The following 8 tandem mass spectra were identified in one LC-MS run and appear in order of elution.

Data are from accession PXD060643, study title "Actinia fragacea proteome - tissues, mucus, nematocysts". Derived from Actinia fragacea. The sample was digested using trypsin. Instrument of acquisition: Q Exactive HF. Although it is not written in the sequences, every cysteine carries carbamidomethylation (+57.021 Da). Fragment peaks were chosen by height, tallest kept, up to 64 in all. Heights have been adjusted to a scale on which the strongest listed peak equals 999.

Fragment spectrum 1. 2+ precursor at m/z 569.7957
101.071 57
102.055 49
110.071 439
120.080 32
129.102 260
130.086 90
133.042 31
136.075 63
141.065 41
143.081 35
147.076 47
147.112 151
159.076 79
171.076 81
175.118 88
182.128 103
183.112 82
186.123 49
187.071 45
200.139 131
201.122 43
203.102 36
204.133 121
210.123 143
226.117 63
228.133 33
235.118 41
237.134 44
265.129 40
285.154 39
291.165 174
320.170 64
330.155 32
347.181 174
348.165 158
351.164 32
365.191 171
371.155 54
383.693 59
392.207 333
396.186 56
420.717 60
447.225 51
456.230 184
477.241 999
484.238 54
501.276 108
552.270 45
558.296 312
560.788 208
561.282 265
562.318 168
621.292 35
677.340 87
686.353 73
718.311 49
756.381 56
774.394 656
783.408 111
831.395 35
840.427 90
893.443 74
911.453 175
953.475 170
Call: QVHPDTGISGK 0.99
Modifications: none
Chemical formula: C48H79N15O17
Bond coverage: 7 of 10
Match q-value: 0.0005
From protein: Histone H2B (LOC116292839, A0A6P8HJQ1)
Neutral mass: 1137.577 Da
Residues whose order the peaks leave open: Q1-V2, T6-I8
What each peak is: 101.071 is a1, 110.071 is imm(H), 129.102 is y1-H2O, 130.086 is y1-NH3, 141.065 is int. TG-H2O, 147.112 is y1, 159.076 is int. TG, 183.112 is int. IS-H2O, 186.123 is y2-H2O, 200.139 is a2, 201.122 is int. IS, 204.133 is y2, 210.123 is b2-H2O, 228.133 is b2, 235.118 is int. HP, 237.134 is int. VH, 291.165 is y3, 347.181 is b3-H2O, 348.165 is b3-NH3, 365.191 is b3, 371.155 is int. PDTG, 447.225 is y9-H2O(2+), 456.230 is y9(2+), 484.238 is int. PDTGI, 560.788 is prec-H2O(2+), 561.282 is prec-NH3(2+), 562.318 is y6, 677.340 is y7, 718.311 is b7-NH3, 756.381 is y8-H2O, 774.394 is y8, 831.395 is b8-NH3, 893.443 is y9-H2O, 911.453 is y9

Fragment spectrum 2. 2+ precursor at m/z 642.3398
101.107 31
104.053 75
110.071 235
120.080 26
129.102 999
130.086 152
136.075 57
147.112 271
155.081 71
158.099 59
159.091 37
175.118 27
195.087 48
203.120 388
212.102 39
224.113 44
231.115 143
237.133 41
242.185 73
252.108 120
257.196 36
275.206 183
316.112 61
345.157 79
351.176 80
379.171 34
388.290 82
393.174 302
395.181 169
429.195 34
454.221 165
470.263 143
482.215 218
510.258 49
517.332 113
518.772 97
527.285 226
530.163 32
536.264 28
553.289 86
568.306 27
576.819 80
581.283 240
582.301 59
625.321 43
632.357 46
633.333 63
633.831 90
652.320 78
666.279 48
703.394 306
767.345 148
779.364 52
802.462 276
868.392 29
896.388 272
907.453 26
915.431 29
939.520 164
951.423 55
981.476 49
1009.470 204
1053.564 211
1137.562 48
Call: MVNHVADELKK 0.99
Modifications: none
Chemical formula: C55H94N16O17S
Bond coverage: 10 of 10
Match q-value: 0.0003
From protein: Cytosolic non-specific dipeptidase-like isoform X1 (LOC116307316, A0A6P8J1E9)
Neutral mass: 1282.665 Da
Residues whose order the peaks leave open: none
What each peak is: 101.107 is imm(K), 104.053 is imm(M), 110.071 is imm(H), 129.102 is y1-H2O, 130.086 is y1-NH3, 147.112 is y1, 203.120 is a2, 224.113 is int. NH-CO, 231.115 is b2, 237.133 is int. HV, 242.185 is int. LK, 252.108 is int. NH, 257.196 is y2-H2O, 275.206 is y2, 316.112 is int. ADE, 345.157 is b3, 351.176 is int. VNH, 388.290 is y3, 429.195 is int. ADEL, 454.221 is a4, 470.263 is y8(2+), 482.215 is b4, 517.332 is y4, 518.772 is y9-NH3(2+), 527.285 is y9(2+), 553.289 is a5, 568.306 is y10-NH3(2+), 576.819 is y10(2+), 581.283 is b5, 632.357 is y5, 633.333 is prec-H2O(2+), 633.831 is prec-NH3(2+), 652.320 is b6, 703.394 is y6, 767.345 is b7, 802.462 is y7, 868.392 is a8, 896.388 is b8, 939.520 is y8, 981.476 is a9, 1009.470 is b9, 1053.564 is y9, 1137.562 is b10

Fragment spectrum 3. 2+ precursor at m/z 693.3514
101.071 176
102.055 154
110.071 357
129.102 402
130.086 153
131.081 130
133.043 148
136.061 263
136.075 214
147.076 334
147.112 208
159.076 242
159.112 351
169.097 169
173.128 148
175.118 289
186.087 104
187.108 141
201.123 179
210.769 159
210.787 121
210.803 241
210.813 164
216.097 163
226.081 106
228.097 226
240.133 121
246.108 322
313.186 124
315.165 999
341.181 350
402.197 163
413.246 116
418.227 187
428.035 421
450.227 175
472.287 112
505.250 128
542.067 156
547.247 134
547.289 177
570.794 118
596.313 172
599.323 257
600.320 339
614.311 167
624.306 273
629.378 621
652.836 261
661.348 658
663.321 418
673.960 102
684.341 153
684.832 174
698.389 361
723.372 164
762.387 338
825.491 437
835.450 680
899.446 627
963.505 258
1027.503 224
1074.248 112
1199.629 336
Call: SASLQHVNNM(ox)IR 0.99
Modifications: oxidation on M10
Chemical formula: C56H96N20O19S
Bond coverage: 7 of 11
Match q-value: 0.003
From protein: Rootletin-like isoform X1 (LOC116290534, A0A6P8HCS5)
Neutral mass: 1384.688 Da
Residues whose order the peaks leave open: S1-A2, N8-I11
What each peak is: 101.071 is imm(Q), 110.071 is imm(H), 131.081 is a2, 159.076 is b2, 175.118 is y1, 228.097 is b3-H2O, 246.108 is b3, 341.181 is b4-H2O, 418.227 is y7-CH4SO(2+), 450.227 is y7(2+), 570.794 is y9(2+), 596.313 is a6, 599.323 is y5-CH4SO, 614.311 is y10(2+), 624.306 is b6, 661.348 is prec-CH4SO(2+), 663.321 is y5, 684.341 is prec-H2O(2+), 684.832 is prec-NH3(2+), 698.389 is y6-CH4SO, 723.372 is b7, 762.387 is y6, 835.450 is y7-CH4SO, 899.446 is y7, 963.505 is y8-CH4SO, 1027.503 is y8

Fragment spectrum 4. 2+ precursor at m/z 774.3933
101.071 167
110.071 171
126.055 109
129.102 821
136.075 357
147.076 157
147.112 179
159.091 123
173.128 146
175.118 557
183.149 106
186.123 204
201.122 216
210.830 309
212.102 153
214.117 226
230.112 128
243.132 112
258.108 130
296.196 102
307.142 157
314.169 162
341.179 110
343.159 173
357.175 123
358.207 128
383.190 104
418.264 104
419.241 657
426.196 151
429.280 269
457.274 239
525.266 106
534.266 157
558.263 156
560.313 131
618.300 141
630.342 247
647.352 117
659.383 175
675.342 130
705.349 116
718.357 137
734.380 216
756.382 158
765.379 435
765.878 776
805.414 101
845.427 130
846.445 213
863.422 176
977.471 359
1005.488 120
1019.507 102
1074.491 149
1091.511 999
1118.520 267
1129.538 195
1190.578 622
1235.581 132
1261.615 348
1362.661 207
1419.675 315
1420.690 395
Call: KGTAVNNESIDIMR 0.99
Modifications: none
Chemical formula: C63H110N20O23S
Bond coverage: 12 of 13
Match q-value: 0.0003
From protein: Uncharacterized protein LOC116295164 (LOC116295164, A0A6P8I1K6)
Neutral mass: 1546.772 Da
Residues whose order the peaks leave open: I12-M13
What each peak is: 173.128 is int. SI-CO, 175.118 is y1, 186.123 is b2, 201.122 is int. SI, 212.102 is int. GTA-H2O, 214.117 is int. VN, 230.112 is int. GTA, 341.179 is b4-NH3, 358.207 is b4, 419.241 is y3, 429.280 is a5, 457.274 is b5, 534.266 is y4, 647.352 is y5, 734.380 is y6, 765.379 is prec-H2O(2+), 765.878 is prec-NH3(2+), 863.422 is y7, 977.471 is y8, 1074.491 is y9-NH3, 1091.511 is y9, 1129.538 is b11, 1190.578 is y10, 1261.615 is y11, 1362.661 is y12, 1419.675 is y13, 1420.690 is y13 iso1

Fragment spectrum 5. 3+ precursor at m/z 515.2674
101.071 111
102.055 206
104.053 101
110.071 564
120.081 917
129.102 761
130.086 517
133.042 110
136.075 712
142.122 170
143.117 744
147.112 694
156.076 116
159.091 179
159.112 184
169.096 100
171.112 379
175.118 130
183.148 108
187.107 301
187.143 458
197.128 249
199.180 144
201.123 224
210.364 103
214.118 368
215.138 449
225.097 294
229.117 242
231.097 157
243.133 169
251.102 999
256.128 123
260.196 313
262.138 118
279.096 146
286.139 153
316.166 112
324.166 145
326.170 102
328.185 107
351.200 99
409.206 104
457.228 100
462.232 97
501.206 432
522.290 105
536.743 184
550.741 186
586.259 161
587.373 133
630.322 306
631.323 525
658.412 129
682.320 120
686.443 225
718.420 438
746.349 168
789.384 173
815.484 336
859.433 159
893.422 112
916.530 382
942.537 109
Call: DYSHVFHDVALLK 0.99
Modifications: none
Chemical formula: C72H106N18O20
Bond coverage: 8 of 12
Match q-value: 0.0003
From protein: Chymotrypsinogen A-like (LOC116308146, A0A6P8J9F5)
Neutral mass: 1542.780 Da
Residues whose order the peaks leave open: D1-Y2, S3-V5, F6-H7
What each peak is: 110.071 is imm(H), 120.081 is imm(F), 129.102 is y1-H2O, 130.086 is y1-NH3, 136.075 is imm(Y), 147.112 is y1, 187.143 is y3(2+), 251.102 is a2, 260.196 is y2, 279.096 is b2, 286.139 is int. DVA, 324.166 is int. SHV, 501.206 is b8(2+), 550.741 is b9(2+), 586.259 is b10(2+), 658.412 is y6, 942.537 is y8

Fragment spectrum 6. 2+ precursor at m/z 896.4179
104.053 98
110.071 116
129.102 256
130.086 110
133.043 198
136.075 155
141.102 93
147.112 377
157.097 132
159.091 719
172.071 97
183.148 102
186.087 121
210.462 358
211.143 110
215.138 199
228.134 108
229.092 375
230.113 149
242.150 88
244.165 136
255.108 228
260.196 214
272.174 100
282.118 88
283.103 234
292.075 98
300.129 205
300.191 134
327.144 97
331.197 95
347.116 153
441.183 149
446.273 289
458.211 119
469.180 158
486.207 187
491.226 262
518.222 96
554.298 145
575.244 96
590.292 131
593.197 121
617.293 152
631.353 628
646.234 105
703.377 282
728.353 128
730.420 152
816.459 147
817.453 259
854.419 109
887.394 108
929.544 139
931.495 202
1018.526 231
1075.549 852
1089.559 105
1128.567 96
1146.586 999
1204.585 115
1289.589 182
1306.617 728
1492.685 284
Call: GNGAWCAGSNSVGQWIK 0.99
Modifications: only the fixed ones
Chemical formula: C77H114N24O24S
Bond coverage: 14 of 16
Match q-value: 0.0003
From protein: Metalloendopeptidase (LOC116305174, A0A6P8IUE1)
Neutral mass: 1790.821 Da
Residues whose order the peaks leave open: G1-N2, G13-Q14
What each peak is: 129.102 is y1-H2O, 130.086 is y1-NH3, 133.043 is imm(C(cam)), 147.112 is y1, 157.097 is int. VG, 159.091 is imm(W), 172.071 is b2, 186.087 is int. GQ, 229.092 is b3, 260.196 is y2, 282.118 is b4-H2O, 283.103 is b4-NH3, 300.129 is b4, 347.116 is int. WC, 446.273 is y3, 458.211 is a5, 469.180 is b5-NH3, 486.207 is b5, 631.353 is y5, 646.234 is b6, 730.420 is y6, 817.453 is y7, 931.495 is y8, 1018.526 is y9, 1075.549 is y10, 1128.567 is y11-H2O, 1146.586 is y11, 1289.589 is y12-NH3, 1306.617 is y12, 1492.685 is y13

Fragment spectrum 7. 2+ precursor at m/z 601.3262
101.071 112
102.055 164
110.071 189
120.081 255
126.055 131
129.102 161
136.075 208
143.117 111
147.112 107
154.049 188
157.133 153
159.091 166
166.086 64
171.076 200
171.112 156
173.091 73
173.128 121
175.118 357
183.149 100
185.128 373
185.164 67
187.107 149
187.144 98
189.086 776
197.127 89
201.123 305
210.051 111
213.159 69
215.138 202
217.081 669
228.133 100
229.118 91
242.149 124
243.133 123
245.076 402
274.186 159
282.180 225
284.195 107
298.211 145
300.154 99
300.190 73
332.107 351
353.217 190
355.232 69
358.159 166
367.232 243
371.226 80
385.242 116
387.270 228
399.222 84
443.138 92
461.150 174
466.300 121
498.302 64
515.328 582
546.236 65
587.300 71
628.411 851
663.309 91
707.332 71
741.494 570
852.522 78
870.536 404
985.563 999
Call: SEDELLQIVR 0.99
Modifications: none
Chemical formula: C51H88N14O19
Bond coverage: 8 of 9
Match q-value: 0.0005
From protein: S-adenosylmethionine synthase (LOC116303936, A0A6P8IT70)
Neutral mass: 1200.638 Da
Residues whose order the peaks leave open: S1-E2
What each peak is: 101.071 is imm(Q), 102.055 is imm(E), 175.118 is y1, 185.164 is int. IV-CO, 189.086 is a2, 213.159 is int. IV, 215.138 is int. EL-CO, 217.081 is b2, 242.149 is int. LQ, 243.133 is int. EL, 245.076 is int. ED, 274.186 is y2, 332.107 is b3, 355.232 is int. LLQ, 358.159 is int. DEL, 387.270 is y3, 443.138 is b4-H2O, 461.150 is b4, 498.302 is y4-NH3, 515.328 is y4, 628.411 is y5, 741.494 is y6, 852.522 is y7-H2O, 870.536 is y7, 985.563 is y8

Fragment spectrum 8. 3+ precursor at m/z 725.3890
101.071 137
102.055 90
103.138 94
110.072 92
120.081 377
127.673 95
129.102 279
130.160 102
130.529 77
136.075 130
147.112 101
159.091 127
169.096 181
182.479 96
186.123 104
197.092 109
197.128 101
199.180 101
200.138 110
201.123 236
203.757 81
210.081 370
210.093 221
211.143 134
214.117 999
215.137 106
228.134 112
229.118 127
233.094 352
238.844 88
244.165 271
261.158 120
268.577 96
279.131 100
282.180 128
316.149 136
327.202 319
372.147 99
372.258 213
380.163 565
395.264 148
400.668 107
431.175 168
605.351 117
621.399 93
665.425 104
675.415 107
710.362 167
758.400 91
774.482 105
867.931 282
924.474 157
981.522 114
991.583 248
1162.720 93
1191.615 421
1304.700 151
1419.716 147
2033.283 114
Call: VNLLSDLDICQEVFGVKPK 0.99
Modifications: only the fixed ones
Chemical formula: C97H160N24O30S
Bond coverage: 11 of 18
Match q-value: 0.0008
From protein: Thymus-specific serine protease-like isoform X1 (LOC116291661, A0A6P8HII0)
Neutral mass: 2173.145 Da
Residues whose order the peaks leave open: V1-N2, S5-L7, C10-E12, F14-V16
What each peak is: 101.071 is imm(Q), 102.055 is imm(E), 120.081 is imm(F), 129.102 is y1-H2O, 147.112 is y1, 186.123 is a2, 197.092 is b2-NH3, 214.117 is b2, 244.165 is y2, 316.149 is int. LSD, 327.202 is b3, 372.258 is y3, 431.175 is int. SDLD, 675.415 is y6, 710.362 is y12(2+), 758.400 is y13-NH3(2+), 774.482 is y7, 867.931 is y15(2+), 924.474 is y16(2+), 1191.615 is y10, 1304.700 is y11, 1419.716 is y12